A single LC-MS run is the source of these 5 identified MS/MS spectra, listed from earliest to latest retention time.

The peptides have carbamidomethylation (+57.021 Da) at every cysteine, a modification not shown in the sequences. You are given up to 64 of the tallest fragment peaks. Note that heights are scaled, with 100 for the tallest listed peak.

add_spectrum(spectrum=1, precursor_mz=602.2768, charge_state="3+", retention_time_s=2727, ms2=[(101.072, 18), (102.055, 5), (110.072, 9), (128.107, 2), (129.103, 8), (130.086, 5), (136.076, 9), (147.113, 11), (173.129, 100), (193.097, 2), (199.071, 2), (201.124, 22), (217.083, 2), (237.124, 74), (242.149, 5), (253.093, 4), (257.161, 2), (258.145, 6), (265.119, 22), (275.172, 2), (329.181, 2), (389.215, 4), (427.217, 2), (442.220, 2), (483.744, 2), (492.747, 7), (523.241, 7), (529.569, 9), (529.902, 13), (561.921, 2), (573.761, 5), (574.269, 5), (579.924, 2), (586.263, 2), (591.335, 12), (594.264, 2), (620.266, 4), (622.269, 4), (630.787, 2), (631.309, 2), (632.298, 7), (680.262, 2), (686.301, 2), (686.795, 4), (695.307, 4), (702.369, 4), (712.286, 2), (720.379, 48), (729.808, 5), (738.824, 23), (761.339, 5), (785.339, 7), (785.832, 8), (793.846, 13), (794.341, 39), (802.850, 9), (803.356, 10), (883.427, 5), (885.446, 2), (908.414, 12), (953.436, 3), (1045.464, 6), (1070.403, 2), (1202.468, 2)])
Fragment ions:
* 147.113 = y1 +K
* 275.172 = y2 +Q
* 389.215 = y3 +N
* 632.298 = y5 +NE
* 761.339 = y6 +E
* 908.414 = y7 +F
* 1045.464 = y8 +H
* 523.241 = y8++
* 573.761 = y9++ +T
* 630.787 = y10++ +N
* 695.307 = y11++ +E
* 738.824 = y12++ +S
* 802.850 = y13++ +Q
* 201.124 = b2 +SL
* 329.181 = b3 +Q
* 129.103 = y1-H2O
* 130.086 = y1-NH3
* 257.161 = y2-H2O
* 258.145 = y2-NH3
* 622.269 = y10-NH3++
* 686.301 = y11-H2O++
* 686.795 = y11-NH3++
* 729.808 = y12-H2O++
* 793.846 = y13-H2O++
* 794.341 = y13-NH3++
* 173.129 = a2
* 199.071 = int SE-H2O
* 217.083 = int SE
* 242.149 = int LQ
* 101.072 = imm Q
* 102.055 = imm E
* 110.072 = imm H
* 803.356 = y13++ isotope
Peptide matches:
- SLQSENTHFENENQK - 99%
Calculated mass: 1803.8024 Da | Protein: Melanoma inhibitory activity protein 2 (MIA2, Q96PC5) | Protein's organism: Homo sapiens | Precursor neutral mass: 1803.809 Da

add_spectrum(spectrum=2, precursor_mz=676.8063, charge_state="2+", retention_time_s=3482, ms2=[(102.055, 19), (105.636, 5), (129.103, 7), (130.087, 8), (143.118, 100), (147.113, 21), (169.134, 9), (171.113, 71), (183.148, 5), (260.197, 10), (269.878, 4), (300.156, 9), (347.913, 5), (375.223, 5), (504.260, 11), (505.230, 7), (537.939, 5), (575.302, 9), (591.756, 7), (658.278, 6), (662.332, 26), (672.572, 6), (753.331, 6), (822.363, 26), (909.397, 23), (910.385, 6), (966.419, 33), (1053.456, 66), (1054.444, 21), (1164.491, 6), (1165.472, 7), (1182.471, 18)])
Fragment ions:
* 147.113 = y1 +K
* 260.197 = y2 +L
* 375.223 = y3 +D
* 504.260 = y4 +E
* 575.302 = y5 +A
* 662.332 = y6 +S
* 822.363 = y7 +C
* 909.397 = y8 +S
* 966.419 = y9 +G
* 1053.456 = y10 +S
* 591.756 = y11++ +E
* 171.113 = b2 +GL
* 300.156 = b3 +E
* 129.103 = y1-H2O
* 130.087 = y1-NH3
* 1164.491 = y11-H2O
* 1165.472 = y11-NH3
* 143.118 = a2
* 102.055 = imm E
Peptide matches:
- GLESGSCSAEDLK - 99%
Calculated mass: 1351.5926 Da | Precursor neutral mass: 1351.598 Da

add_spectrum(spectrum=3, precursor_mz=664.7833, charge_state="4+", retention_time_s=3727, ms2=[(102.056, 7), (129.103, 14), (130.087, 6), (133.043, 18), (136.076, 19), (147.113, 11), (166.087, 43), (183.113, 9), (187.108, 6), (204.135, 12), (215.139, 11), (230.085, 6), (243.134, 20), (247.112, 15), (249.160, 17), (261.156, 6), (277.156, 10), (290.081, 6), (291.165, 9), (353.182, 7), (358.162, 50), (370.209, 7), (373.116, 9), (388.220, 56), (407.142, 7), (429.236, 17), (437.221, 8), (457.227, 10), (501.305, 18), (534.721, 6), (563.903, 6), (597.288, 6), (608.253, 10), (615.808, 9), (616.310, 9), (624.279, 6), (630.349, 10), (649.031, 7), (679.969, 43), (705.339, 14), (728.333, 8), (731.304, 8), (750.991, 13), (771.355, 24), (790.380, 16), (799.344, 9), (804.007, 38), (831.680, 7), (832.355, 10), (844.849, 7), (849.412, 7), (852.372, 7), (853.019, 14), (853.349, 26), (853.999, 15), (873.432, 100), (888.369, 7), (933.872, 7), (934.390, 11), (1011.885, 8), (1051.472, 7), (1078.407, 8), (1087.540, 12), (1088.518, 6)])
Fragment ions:
* 147.113 = y1 +K
* 204.135 = y2 +G
* 291.165 = y3 +S
* 388.220 = y4 +P
* 501.305 = y5 +L
* 630.349 = y6 +E
* 790.380 = y7 +C
* 679.969 = y18+++
* 804.007 = y21+++ +CPD
* 853.019 = y22+++ +M[Oxidation]
* 247.112 = b2 +VM[Oxidation]
* 407.142 = b3 +C
* 731.304 = b12++
* 933.872 = b16++
* 1078.407 = b18++ +CE
* 129.103 = y1-H2O
* 130.087 = y1-NH3
* 187.108 = y2-NH3
* 370.209 = y4-H2O
* 183.113 = b2-CH4SO
* 844.849 = b15-H2O++
* 373.116 = int CPD
* 102.056 = imm E
* 133.043 = imm C(cam)
* 853.349 = y22+++ isotope
Peptide matches:
- VM[Oxidation]CPDARSRCPDGSTCCELPSGK - 99%
Calculated mass: 2655.0968 Da | Protein: Progranulin (GRN, P28799) | Protein's organism: Homo sapiens | Precursor neutral mass: 2655.104 Da

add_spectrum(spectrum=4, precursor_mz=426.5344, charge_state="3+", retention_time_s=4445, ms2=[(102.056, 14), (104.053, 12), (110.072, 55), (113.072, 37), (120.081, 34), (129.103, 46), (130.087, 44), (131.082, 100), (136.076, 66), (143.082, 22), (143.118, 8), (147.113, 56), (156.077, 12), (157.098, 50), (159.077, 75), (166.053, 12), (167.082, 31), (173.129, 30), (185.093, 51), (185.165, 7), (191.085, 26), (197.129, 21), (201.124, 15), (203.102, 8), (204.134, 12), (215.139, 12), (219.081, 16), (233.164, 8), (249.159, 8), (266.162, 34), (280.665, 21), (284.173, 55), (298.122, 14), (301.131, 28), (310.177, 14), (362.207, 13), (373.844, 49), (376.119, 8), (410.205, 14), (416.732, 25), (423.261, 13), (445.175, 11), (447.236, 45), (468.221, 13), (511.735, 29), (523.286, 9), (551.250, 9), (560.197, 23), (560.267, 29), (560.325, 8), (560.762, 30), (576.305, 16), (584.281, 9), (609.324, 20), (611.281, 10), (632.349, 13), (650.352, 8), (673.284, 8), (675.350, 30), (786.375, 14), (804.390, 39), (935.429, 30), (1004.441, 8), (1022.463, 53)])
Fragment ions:
* 147.113 = y1 +K
* 284.173 = y2 +H
* 447.236 = y3 +Y
* 560.325 = y4 +L
* 280.665 = y4++
* 675.350 = y5 +D
* 804.390 = y6 +E
* 935.429 = y7 +M
* 468.221 = y7++
* 1022.463 = y8 +S
* 511.735 = y8++
* 560.267 = y9++ +P
* 373.844 = y9+++
* 159.077 = b2 +AS
* 129.103 = y1-H2O
* 130.087 = y1-NH3
* 266.162 = y2-H2O
* 786.375 = y6-H2O
* 1004.441 = y8-H2O
* 551.250 = y9-H2O++
* 131.082 = a2
* 157.098 = int SP-CO
* 167.082 = int SP-H2O
* 185.093 = int SP
* 191.085 = int SM-CO
* 219.081 = int SM
* 301.131 = int YH
* 376.119 = int MED
* 445.175 = int PSME
* 673.284 = int PSMEDL
* 102.056 = imm E
* 104.053 = imm M
* 110.072 = imm H
* 136.076 = imm Y
Peptide matches:
- ASPSMEDLYHK - 99%
Calculated mass: 1276.5758 Da | Protein: Cell division cycle and apoptosis regulator protein 1 (CCAR1, Q8IX12) | Protein's organism: Homo sapiens | Precursor neutral mass: 1276.581 Da

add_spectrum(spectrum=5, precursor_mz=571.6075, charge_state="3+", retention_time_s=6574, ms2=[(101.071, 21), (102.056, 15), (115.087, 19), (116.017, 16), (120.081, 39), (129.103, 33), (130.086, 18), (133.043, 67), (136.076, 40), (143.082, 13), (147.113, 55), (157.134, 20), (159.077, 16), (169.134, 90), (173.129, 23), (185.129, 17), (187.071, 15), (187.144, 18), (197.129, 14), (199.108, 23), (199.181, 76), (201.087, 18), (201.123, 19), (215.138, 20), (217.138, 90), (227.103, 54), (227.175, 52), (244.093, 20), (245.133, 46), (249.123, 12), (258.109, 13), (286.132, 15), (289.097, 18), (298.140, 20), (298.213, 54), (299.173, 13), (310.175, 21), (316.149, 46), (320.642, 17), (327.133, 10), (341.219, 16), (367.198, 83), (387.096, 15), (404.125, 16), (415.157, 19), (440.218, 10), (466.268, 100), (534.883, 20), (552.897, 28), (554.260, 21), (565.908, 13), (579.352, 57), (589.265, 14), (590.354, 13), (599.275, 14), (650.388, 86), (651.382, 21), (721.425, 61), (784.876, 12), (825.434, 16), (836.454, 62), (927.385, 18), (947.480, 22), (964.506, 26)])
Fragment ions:
* 147.113 = y1 +K
* 310.175 = y2 +Y
* 367.198 = y3 +G
* 466.268 = y4 +V
* 579.352 = y5 +I
* 650.388 = y6 +A
* 721.425 = y7 +A
* 836.454 = y8 +D
* 964.506 = y9 +Q
* 245.133 = b2 +LM
* 589.265 = b6
* 129.103 = y1-H2O
* 130.086 = y1-NH3
* 947.480 = y9-NH3
* 554.260 = y10-NH3++
* 217.138 = a2
* 115.087 = int AA-CO
* 143.082 = int AA
* 157.134 = int AI-CO
* 159.077 = int GT
* 185.129 = int AI
* 187.071 = int AD
* 244.093 = int QD
* 258.109 = int DAA
* 289.097 = int CQ
* 341.219 = int AIVG
* 404.125 = int CQD
* 101.071 = imm Q
* 133.043 = imm C(cam)
* 136.076 = imm Y
Peptide matches:
- LMADGTCQDAAIVGYK - 99%
Calculated mass: 1711.7909 Da | Protein: Profilin-1 (PFN1, P07737) | Protein's organism: Homo sapiens | Precursor neutral mass: 1711.801 Da

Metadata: Sample organism: Homo sapiens. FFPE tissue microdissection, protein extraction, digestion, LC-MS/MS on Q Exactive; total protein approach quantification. Recorded for this sample: material: colorectal tissue, microdissected cells (FFPE); clinical group: adenoma. How were the ions fragmented? By HCD.